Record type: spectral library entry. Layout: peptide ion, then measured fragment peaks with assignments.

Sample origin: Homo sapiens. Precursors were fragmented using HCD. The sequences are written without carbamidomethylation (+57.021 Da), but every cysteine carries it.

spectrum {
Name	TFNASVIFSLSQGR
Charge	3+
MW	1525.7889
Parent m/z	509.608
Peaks
120.082 -> I=1.00 imm. F
158.093 -> I=0.10 y1-NH3
159.114 -> I=0.07
173.130 -> I=0.15
175.120 -> I=0.13 y1
186.089 -> I=0.06 internal NA
207.114 -> I=0.08 internal FS-CO
213.994 -> I=0.08
221.130 -> I=0.37 a2
232.142 -> I=0.07 y2
235.109 -> I=0.06 internal FS
249.125 -> I=0.10 b2
255.021 -> I=0.19
255.111 -> I=0.13
262.121 -> I=0.06 internal FN
284.011 -> I=0.07
313.027 -> I=0.08
354.181 -> I=0.11
360.200 -> I=0.15 y3
363.168 -> I=0.07 b3
409.955 -> I=0.11
430.206 -> I=0.06 y4-NH3
447.234 -> I=0.89 y4
455.971 -> I=0.12
466.280 -> I=0.08
478.982 -> I=0.06
479.968 -> I=0.09
496.999 -> I=0.43
497.984 -> I=0.10
507.978 -> I=0.53
522.979 -> I=0.32
560.319 -> I=0.39 y5
584.287 -> I=0.08
602.297 -> I=0.28 b6-H2O
620.308 -> I=0.07 b6
647.352 -> I=0.71 y6
686.355 -> I=0.07
776.410 -> I=0.08 y7-H2O
794.421 -> I=0.31 y7
889.495 -> I=0.07 y8-H2O
}
Match confidence: 0.99